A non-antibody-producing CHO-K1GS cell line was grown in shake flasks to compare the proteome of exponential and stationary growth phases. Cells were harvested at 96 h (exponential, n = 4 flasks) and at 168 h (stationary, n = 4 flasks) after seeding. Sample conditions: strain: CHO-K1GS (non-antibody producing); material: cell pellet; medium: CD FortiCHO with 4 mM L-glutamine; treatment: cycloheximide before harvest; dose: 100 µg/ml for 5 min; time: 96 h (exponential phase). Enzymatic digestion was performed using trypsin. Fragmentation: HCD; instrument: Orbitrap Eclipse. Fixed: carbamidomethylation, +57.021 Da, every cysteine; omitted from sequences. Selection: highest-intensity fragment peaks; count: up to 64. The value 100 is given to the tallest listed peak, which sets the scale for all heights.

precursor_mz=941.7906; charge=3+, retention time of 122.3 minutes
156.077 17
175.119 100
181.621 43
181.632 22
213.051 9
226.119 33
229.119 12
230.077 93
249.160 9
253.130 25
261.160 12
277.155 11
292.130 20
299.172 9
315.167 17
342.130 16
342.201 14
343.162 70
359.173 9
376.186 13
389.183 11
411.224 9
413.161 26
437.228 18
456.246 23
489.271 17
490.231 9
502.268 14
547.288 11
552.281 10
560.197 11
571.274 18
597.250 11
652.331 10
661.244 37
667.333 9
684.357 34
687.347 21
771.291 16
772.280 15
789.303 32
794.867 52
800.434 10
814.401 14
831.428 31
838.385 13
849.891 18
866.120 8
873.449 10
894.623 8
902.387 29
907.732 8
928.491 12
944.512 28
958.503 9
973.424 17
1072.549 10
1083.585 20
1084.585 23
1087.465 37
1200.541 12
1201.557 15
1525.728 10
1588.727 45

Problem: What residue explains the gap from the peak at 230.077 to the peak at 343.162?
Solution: The residue matching the gap of 113.085 is leucine or isoleucine (L/I), residue mass 113.084.

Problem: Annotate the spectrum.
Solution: {"y1": 156.077, "y2": 253.130, "y3": 413.161, "y4": 560.197, "y5": 661.244, "y6": 789.303, "y7": 902.387, "y8": 973.424, "y9": 1087.465, "y10": 1200.541, "y13": 1588.727, "y13 2+": 794.867, "b2": 230.077, "b3": 343.162, "b4": 456.246, "b5": 571.274, "b6": 684.357, "b7": 831.428, "b8": 944.512, "y5-CH4SO": 597.250, "y6-H2O": 771.291, "y6-NH3": 772.280, "y7-CH4SO": 838.385, "y14-H2O 2+": 849.891, "b2-NH3": 213.051, "b6-NH3": 667.333, "b7-NH3": 814.401, "a3": 315.167, "QP internal": 226.119, "ID internal": 229.119, "LY-CO internal": 249.160, "LF internal": 261.160, "LY internal": 277.155, "YQ internal": 292.130, "LNA internal": 299.172, "IID internal": 342.201, "DLF internal": 376.186, "YQP internal": 389.183, "IDLF internal": 489.271, "IQTM(ox) internal": 490.231, "LYQP internal": 502.268, "FLYQ internal": 552.281, "PQYLNA internal": 687.347}

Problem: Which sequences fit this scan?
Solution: DNIIDLFLYQPQYLNAIQTM(ox)CPH
Posterior probability: 0.99